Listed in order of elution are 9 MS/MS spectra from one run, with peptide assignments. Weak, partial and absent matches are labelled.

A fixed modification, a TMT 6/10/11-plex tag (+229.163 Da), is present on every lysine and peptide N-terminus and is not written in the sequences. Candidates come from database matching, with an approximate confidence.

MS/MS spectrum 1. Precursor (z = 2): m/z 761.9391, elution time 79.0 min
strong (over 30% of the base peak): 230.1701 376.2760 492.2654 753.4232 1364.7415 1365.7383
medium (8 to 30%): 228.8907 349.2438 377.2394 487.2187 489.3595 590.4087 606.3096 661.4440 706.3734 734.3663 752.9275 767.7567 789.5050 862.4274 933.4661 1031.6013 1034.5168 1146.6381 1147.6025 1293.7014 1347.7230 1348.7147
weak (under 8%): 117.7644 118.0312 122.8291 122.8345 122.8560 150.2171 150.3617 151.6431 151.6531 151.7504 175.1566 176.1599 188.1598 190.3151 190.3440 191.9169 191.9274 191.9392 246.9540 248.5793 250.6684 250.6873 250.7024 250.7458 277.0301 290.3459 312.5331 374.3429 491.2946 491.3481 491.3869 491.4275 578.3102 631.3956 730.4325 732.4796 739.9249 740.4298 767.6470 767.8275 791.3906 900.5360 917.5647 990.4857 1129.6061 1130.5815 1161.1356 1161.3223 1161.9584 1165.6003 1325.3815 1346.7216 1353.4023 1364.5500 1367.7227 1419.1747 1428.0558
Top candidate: FN[+0.9840]NQGAATLK
Confidence: 99%
Fragment annotation: y1 (376.2760); y2 (489.3595); y3 (590.4087); y4 (661.4440); y5 (732.4796); y6 (789.5050); y7 (917.5647); y8 (1031.6013); y9 (1146.6381); b1 (377.2394); b2 (492.2654); b3 (606.3096); b4 (734.3663); b5 (791.3906); b6 (862.4274); b7 (933.4661); b8 (1034.5168); b9 (1147.6025); y7-NH3 (900.5360); b9-NH3 (1130.5815); a1 (349.2438); a3 (578.3102); a4 (706.3734); parent-H2O++ (752.9275); parent-NH3++ (753.4232); whole tag (230.1701)

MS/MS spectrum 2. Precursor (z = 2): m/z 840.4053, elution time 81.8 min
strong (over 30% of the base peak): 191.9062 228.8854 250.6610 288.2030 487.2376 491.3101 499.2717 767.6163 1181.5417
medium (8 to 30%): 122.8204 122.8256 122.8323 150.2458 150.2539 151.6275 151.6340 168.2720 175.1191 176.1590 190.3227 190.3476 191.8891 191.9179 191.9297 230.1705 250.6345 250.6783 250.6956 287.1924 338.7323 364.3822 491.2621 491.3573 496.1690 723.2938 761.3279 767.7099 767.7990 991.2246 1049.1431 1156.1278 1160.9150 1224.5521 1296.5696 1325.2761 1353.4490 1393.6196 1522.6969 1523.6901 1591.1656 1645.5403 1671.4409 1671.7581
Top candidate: GPN[+0.9840]GDEISNYDLR
Confidence: 55%
Also possible: anything else, 45%
Fragment annotation: y1 (175.1191); y2 (288.2030); y10 (1181.5417); y11 (1296.5696); y12 (1393.6196); b1 (287.1924); b3 (499.2717); whole tag (230.1705)

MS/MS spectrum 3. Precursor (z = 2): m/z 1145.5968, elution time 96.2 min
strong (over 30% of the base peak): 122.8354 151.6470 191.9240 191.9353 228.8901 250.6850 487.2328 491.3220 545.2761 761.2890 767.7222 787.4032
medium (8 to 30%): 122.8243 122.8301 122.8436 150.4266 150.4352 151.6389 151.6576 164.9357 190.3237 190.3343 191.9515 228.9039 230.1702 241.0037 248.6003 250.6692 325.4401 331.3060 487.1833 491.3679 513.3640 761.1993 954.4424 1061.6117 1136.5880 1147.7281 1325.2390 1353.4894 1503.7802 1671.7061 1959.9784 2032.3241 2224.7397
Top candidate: AEDIQ[+0.9840]PTEDQVTEEVK
Confidence: 45%
Also possible: anything else, 55%
Fragment annotation: y7 (1061.6117); y11 (1503.7802); b3 (545.2761); b5 (787.4032); parent-H2O++ (1136.5880); whole tag (230.1702)

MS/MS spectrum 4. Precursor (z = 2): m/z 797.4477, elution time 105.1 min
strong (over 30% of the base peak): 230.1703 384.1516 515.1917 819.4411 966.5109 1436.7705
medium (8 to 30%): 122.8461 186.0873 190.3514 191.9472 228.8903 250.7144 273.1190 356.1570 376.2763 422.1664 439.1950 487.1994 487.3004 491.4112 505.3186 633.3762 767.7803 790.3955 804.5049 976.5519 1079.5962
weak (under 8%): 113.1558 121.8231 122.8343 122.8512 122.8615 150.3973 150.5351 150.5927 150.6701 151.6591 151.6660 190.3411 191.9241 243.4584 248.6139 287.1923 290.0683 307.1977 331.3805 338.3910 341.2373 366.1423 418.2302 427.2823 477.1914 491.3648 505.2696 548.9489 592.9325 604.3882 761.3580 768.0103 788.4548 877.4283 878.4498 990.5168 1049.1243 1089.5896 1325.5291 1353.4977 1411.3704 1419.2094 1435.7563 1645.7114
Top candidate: GMSIGN[+0.9840]SLVEK
Confidence: 98%
Fragment annotation: y1 (376.2763); y2 (505.3186); y3 (604.3882); y5 (804.5049); y7 (976.5519); b1 (287.1923); b2 (418.2302); b3 (505.2696); b6 (790.3955); b7 (877.4283); b8 (990.5168); b9 (1089.5896); parent-H2O++ (788.4548); whole tag (230.1703)

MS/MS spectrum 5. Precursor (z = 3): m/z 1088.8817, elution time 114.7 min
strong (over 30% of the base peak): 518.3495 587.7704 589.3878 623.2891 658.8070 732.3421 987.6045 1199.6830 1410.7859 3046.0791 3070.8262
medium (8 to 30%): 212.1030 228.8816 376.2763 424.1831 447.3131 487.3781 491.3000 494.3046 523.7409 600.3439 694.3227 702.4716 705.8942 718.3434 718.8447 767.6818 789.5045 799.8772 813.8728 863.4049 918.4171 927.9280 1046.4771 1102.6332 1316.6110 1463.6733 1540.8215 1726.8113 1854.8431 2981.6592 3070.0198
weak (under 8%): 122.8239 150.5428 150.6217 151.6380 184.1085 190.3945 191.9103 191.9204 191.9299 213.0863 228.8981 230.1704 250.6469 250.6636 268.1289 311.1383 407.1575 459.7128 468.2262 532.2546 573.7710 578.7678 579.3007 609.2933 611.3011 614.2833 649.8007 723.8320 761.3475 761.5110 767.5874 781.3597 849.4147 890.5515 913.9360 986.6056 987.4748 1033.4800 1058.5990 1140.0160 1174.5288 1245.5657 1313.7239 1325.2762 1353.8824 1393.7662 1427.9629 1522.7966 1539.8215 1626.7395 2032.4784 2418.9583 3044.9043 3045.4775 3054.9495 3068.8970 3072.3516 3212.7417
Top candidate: YGEN[+0.9840]SHQQAAFYVEPNPDPTSLAAAK
Confidence: 99%
Fragment annotation: y1 (376.2763); y2 (447.3131); y3 (518.3495); y4 (589.3878); y5 (702.4716); y6 (789.5045); y7 (890.5515); y8 (987.6045); y8++ (494.3046); y9 (1102.6332); y10 (1199.6830); y10++ (600.3439); y11 (1313.7239); y12 (1410.7859); y12++ (705.8942); y13 (1539.8215); b3 (579.3007); b4 (694.3227); b5 (781.3597); b6 (918.4171); b6++ (459.7128); b7 (1046.4771); b7++ (523.7409); b8 (1174.5288); b8++ (587.7704); b9 (1245.5657); b9++ (623.2891); b10 (1316.6110); b10++ (658.8070); b11 (1463.6733); b11++ (732.3421); b12 (1626.7395); b12++ (813.8728); b13++ (863.4049); b14 (1854.8431); b14++ (927.9280); b16++ (1033.4800); y13-NH3 (1522.7966); b8-H2O++ (578.7678); b9-H2O++ (614.2833); b10-H2O++ (649.8007); b11-NH3++ (723.8320); internal PN-CO (184.1085); internal PN (212.1030); internal PD (213.0863); internal FY (311.1383); internal PNPD (424.1831); internal PDPTSL (611.3011); whole tag (230.1704); y13 isotope (1540.8215)

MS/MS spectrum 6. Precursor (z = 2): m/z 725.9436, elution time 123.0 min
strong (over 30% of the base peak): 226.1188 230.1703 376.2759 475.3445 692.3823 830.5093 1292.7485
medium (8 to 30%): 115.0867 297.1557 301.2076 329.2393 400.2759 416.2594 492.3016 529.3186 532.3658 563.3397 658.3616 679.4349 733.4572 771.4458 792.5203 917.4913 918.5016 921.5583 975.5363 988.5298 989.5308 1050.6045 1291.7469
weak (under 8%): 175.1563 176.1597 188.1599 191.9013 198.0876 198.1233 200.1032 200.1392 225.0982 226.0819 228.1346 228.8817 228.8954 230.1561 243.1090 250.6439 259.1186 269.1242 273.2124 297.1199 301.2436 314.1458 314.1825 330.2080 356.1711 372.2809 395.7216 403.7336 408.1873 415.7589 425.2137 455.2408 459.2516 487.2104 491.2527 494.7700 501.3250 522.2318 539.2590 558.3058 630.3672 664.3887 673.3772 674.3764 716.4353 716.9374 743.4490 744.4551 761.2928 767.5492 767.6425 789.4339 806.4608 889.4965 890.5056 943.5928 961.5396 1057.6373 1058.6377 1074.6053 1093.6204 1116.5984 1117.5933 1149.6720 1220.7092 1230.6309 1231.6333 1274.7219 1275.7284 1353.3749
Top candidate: AVEEIFGVK as its M+1 isotope
Confidence: 99%
Fragment annotation: y1 (376.2759); y2 (475.3445); y3 (532.3658); y4 (679.4349); y5 (792.5203); y6 (921.5583); y7 (1050.6045); y8 (1149.6720); b1 (301.2076); b2 (400.2759); b3 (529.3186); b4 (658.3616); b5 (771.4458); b7 (975.5363); b8 (1074.6053); a1 (273.2124); a2 (372.2809); a3 (501.3250); a4 (630.3672); a5 (743.4490); parent-H2O++ (716.4353); whole tag (230.1703); parent-H2O++ isotope (716.9374); a5 isotope (744.4551)

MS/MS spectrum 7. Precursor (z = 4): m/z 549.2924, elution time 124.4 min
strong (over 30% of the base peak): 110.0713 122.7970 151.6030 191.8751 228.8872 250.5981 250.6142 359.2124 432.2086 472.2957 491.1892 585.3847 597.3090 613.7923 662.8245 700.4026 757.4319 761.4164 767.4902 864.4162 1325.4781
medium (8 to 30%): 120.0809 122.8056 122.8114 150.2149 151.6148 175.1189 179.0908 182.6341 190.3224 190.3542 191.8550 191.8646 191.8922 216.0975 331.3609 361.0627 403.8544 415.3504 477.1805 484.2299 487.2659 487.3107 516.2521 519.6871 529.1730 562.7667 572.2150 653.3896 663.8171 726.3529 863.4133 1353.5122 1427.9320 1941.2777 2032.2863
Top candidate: ELIN[+0.9840]GLVTNFHELHGDR
Confidence: 90%
Fragment annotation: y1 (175.1189); y4 (484.2299); y5 (597.3090); y6 (726.3529); y7 (863.4133); y7++ (432.2086); y9++ (562.7667); y11++ (662.8245); b1 (359.2124); b2 (472.2957); b3 (585.3847); b4 (700.4026); b5 (757.4319); immonium H (110.0713); immonium F (120.0809)

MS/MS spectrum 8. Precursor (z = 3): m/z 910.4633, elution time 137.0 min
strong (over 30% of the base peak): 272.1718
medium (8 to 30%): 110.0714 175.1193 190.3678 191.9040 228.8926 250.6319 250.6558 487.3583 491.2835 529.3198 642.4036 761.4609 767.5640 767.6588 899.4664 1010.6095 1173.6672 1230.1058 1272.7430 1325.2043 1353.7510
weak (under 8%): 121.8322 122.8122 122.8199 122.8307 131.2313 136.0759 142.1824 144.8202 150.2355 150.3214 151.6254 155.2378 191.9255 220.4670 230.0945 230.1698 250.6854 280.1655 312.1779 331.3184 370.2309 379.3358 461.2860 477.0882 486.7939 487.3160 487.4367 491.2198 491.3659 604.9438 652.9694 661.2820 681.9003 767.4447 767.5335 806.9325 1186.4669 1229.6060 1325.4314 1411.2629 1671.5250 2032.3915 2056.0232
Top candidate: LADLPISAYVHSN[+0.9840]GEPLGDYDPR
Confidence: 85%
Also possible: anything else, 15%
Fragment annotation: y1 (175.1193); y2 (272.1718); b3 (529.3198); b4 (642.4036); b8 (1010.6095); b9 (1173.6672); b10 (1272.7430); b15++ (899.4664); b21++ (1229.6060); internal PLGDYD (661.2820); immonium H (110.0714); immonium Y (136.0759); whole tag (230.1698); b21++ isotope (1230.1058)

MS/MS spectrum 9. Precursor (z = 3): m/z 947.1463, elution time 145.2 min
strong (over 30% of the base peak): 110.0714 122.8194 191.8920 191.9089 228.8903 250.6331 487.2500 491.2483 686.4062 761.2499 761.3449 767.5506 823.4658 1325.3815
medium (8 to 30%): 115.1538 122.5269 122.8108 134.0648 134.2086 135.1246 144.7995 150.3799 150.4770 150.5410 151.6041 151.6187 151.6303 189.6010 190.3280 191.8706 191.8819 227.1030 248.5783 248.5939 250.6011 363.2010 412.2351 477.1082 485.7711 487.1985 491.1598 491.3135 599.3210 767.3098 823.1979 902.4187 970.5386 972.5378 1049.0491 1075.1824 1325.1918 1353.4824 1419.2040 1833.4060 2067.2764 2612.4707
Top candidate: no confident match

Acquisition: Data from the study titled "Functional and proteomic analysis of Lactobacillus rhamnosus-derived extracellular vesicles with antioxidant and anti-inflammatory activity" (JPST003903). The sample was taken from Lacticaseibacillus rhamnosus. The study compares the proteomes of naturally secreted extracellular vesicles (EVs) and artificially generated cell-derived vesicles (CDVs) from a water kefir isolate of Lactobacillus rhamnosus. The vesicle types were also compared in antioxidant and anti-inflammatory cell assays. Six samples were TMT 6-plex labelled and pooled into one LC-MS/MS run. Vesicles lysed in 8 M urea, reduced with DTT, alkylated with iodoacetamide, trypsin digested, C18 desalted, TMT 6-plex labelled and pooled; nano-LC on PepMap C18 50 cm, 180 min gradient, Orbitrap Exploris 480. Sample conditions: strain: BS-Pro-8 (KCTC 15876BP); material: bacterial vesicles (extracellular vesicles and cell-derived vesicles, pooled); method: TMT 6-plex, nano-LC C18, Orbitrap Exploris 480; tmt channels: extracellular vesicles and cell-derived vesicles. The digest was prepared with trypsin. Ion dissociation was performed by HCD.